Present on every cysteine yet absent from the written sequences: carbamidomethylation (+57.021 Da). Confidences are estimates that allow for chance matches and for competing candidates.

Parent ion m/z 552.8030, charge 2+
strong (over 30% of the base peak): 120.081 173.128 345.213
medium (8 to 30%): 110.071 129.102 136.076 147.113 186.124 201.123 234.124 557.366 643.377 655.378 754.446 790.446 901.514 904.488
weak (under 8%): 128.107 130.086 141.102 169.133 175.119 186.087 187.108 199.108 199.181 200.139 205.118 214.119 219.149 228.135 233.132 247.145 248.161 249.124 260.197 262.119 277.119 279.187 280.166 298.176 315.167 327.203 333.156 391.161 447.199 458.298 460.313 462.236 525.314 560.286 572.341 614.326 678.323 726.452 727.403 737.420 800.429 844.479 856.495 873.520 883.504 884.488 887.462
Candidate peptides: {"SINFANLPTK": 0.90}
Modifications: none; Elemental formula: C50H81N13O15; Calculated monoisotopic mass: 1103.5975 Da; Cleavages seen: 8 of 9; Stretches of unproven order: S1-I2
Assignments: a2 = 173.128 | imm F = 120.081 | y3 = 345.213 | y8 = 904.488 | b2 = 201.123 | y6 = 643.377 | y1-H2O = 129.102 | y1 = 147.113 | y7 = 790.446 | int NF-CO = 234.124 | y5 = 572.341 | int NFA = 333.156 | y8-NH3 = 887.462 | b3 = 315.167 | y1-NH3 = 130.086 | y4 = 458.298 | int NFAN = 447.199 | int NF = 262.119 | y3-H2O = 327.203 | int IN = 228.135 | y2 = 248.161 | b4 = 462.236 | int AN = 186.087 | int IN-CO = 200.139 | int PT = 199.108

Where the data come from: Proteolysis: trypsin. Acquisition details: instrument Orbitrap Exploris 480, fragmentation HCD.